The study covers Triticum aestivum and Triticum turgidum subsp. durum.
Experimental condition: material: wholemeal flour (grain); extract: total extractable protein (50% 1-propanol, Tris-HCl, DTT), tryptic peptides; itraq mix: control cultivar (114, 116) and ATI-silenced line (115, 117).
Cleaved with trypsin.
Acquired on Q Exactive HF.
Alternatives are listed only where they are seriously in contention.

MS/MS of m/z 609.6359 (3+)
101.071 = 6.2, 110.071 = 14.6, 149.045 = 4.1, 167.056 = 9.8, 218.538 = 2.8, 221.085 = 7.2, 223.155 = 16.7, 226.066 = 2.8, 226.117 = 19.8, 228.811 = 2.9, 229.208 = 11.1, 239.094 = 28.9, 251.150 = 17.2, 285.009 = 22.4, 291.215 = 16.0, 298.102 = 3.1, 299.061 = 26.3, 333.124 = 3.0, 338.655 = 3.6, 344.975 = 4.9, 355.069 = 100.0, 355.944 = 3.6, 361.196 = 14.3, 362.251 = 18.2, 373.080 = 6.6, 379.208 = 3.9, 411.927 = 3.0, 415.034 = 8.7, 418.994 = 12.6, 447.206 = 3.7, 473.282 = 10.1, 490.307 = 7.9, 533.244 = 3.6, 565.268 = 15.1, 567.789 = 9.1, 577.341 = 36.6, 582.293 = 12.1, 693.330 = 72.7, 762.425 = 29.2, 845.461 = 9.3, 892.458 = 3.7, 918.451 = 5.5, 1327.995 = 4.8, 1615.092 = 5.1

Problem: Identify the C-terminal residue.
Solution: Lysine (K)

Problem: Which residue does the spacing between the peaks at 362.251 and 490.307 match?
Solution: Difference 128.056, in line with glutamine (Q) (residue mass 128.059).

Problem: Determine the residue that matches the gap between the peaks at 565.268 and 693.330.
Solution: The residue matching the gap of 128.062 is glutamine (Q), residue mass 128.059.

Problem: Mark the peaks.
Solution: 291.215: y1 +K(+144.10) | 362.251: y2 +A | 490.307: y3 +Q | 577.341: y4 +S | 762.425: y6 +GQ | 567.789: y9²⁺ +PQM(+15.99) | 251.150: b2 +HI | 379.208: b3 +Q | 565.268: b5 +GE | 693.330: b6 +Q | 918.451: b8 +PQ | 533.244: b9²⁺ +M(+15.99) | 473.282: y3-NH3 | 845.461: y7-CH4SO | 361.196: b3-H2O | 338.655: b6-NH3²⁺ | 223.155: a2 | 226.117: int. QP | 333.124: int. QM(+15.99)G | 101.071: imm(Q) | 110.071: imm(H)

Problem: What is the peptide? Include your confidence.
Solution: HIQGEQPQM(+15.99)GQSQAK(+144.10)
How sure: 99%